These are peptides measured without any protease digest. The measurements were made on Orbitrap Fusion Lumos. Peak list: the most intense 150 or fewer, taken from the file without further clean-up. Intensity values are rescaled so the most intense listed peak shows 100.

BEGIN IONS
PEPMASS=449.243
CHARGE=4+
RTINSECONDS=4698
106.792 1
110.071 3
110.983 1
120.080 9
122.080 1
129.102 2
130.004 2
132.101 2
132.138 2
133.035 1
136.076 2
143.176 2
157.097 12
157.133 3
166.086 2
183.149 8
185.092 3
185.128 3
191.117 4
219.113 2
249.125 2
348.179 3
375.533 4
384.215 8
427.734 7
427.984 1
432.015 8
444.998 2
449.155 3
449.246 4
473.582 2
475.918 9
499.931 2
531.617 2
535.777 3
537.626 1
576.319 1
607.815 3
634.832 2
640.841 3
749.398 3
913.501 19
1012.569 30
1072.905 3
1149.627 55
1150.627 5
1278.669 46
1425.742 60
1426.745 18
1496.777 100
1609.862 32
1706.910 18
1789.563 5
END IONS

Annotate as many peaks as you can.
110.071 (imm(H)) | 120.080 (imm(F)) | 157.097 (a2) | 157.133 (internal LA-CO) | 185.092 (b2) | 185.128 (internal LA) | 191.117 (internal AF-CO) | 219.113 (internal AF) | 475.918 (b13(3+)) | 913.501 (y8) | 1012.569 (y9) | 1149.627 (y10) | 1150.627 (y10 M+1) | 1278.669 (y11) | 1496.777 (y13) | 1609.862 (y14) | 1706.910 (y15)

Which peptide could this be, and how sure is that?
SPLAFEHVMTRGVRPP - 98%

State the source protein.
Sortilin-related receptor (SORL1, Q92673), residues 1829 to 1844.

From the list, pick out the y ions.
y8, y9, y10, y11, y13, y14 and y15.